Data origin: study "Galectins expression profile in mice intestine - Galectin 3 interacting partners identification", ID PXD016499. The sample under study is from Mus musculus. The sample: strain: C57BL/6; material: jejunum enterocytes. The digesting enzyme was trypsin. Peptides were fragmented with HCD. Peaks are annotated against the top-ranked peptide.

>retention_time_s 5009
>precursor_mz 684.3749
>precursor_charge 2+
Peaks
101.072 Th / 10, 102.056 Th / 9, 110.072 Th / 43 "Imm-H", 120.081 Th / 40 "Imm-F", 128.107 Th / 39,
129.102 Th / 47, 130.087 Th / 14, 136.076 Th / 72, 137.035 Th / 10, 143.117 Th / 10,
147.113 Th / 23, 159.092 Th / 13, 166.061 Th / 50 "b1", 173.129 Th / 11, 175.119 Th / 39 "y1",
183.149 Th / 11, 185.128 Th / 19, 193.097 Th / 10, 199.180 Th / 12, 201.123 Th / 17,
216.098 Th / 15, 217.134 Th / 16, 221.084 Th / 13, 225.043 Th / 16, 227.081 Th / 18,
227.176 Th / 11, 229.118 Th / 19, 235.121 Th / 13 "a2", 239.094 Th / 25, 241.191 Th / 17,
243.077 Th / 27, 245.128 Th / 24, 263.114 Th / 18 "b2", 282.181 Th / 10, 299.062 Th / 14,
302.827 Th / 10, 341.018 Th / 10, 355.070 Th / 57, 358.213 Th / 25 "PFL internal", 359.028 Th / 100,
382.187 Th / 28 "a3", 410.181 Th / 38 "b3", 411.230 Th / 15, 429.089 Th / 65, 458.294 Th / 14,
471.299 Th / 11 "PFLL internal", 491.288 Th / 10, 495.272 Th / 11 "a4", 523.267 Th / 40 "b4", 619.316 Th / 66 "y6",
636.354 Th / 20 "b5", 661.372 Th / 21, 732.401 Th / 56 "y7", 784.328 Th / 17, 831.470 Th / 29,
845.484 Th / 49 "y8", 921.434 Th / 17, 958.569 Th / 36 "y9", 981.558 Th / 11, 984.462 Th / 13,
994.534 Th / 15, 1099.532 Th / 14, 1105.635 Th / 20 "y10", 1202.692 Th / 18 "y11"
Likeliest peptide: [+27.9949]-HPFLLLGTTANR, 90%
PTMs: formylation on the N-terminus
Chemical formula: C62H98N18O17
Monoisotopic mass: 1366.7357 Da
Precursor mass error: -0.4 ppm
Backbone bonds with an ion: 7 of 11
Species: Mus musculus
Precursor neutral mass: 1366.735 Da